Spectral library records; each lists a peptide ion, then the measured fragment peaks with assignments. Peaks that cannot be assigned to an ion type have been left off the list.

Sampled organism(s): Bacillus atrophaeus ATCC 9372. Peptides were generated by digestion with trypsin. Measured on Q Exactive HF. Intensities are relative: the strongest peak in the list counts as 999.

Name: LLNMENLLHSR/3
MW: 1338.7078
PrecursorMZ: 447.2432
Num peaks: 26
102.06 68 imm. E
104.05 174 imm. M
110.07 88 imm. H
175.12 183 y1
199.18 999 a2
200.14 77 int(LN-CO)
218.10 341 int(NM-CO)
227.17 172 b2
228.13 145 int(LN)
246.09 170 int(NM)
261.09 55 int(ME)
262.15 282 y2
338.18 96 int(LHS)
375.13 162 int(NME)
399.21 584 y3
425.73 63 y7-H2O^2
434.73 58 y7^2
500.25 92 y8^2
512.29 493 y4
548.77 79 y9-NH3^2
557.28 185 y9^2
625.38 219 y5
739.42 549 y6
850.45 112 y7-H2O
868.46 571 y7
999.50 128 y8
Conf.: high, 99%